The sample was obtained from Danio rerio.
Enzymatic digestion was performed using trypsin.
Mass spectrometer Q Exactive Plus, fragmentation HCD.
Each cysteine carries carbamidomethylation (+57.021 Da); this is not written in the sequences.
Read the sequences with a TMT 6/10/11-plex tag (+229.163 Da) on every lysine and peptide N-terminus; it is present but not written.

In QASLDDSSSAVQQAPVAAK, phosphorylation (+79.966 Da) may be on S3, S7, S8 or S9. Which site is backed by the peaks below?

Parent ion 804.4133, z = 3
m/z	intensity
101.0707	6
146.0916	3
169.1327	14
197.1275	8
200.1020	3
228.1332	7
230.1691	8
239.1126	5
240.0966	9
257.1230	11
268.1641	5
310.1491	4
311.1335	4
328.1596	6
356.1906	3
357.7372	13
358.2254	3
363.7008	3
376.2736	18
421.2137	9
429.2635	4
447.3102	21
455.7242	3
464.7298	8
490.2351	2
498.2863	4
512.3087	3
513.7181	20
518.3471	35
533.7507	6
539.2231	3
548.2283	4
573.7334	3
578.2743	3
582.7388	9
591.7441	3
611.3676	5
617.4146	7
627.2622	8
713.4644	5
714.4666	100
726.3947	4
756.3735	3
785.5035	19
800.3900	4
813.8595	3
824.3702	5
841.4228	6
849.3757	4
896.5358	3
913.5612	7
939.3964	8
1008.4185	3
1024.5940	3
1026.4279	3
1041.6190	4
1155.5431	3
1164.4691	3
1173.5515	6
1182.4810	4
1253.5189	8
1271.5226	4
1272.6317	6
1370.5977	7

Looking at b5 at 824.3702 and b6 at 939.3964, the match is with S3, not with S7. Checked against b5 at 824.3702, b6 at 939.3964 and b7 at 1026.4279: S3 fits, no fit for S8. The fragment evidence, b5 at 824.3702, b6 at 939.3964 and b7 at 1026.4279, agrees with S3 but not with S9. It sits on S3: QAS[+79.9663]LDDSSSAVQQAPVAAK.

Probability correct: 99%
Peak assignments:
376.2736,y1
447.3102,y2
518.3471,y3
617.4146,y4
714.4666,y5
357.7372,y5(2+)
785.5035,y6
913.5612,y7
1041.6190,y8
358.2254,b1
429.2635,b2
824.3702,b5
939.3964,b6
1026.4279,b7
1271.5226,b10
1370.5977,b11
896.5358,y7-NH3
1024.5940,y8-NH3
498.2863,b3-H3PO4
611.3676,b4-H3PO4
726.3947,b5-H3PO4
841.4228,b6-H3PO4
1008.4185,b7-H2O
1182.4810,b9-H2O
1173.5515,b10-H3PO4
1253.5189,b10-H2O
169.1327,internal PV-CO
197.1275,internal PV
200.1020,internal QA
228.1332,internal VQ
257.1230,internal QQ
268.1641,internal APV
328.1596,internal QQA
356.1906,internal VQQ
101.0707,imm Q
230.1691,cleaved tag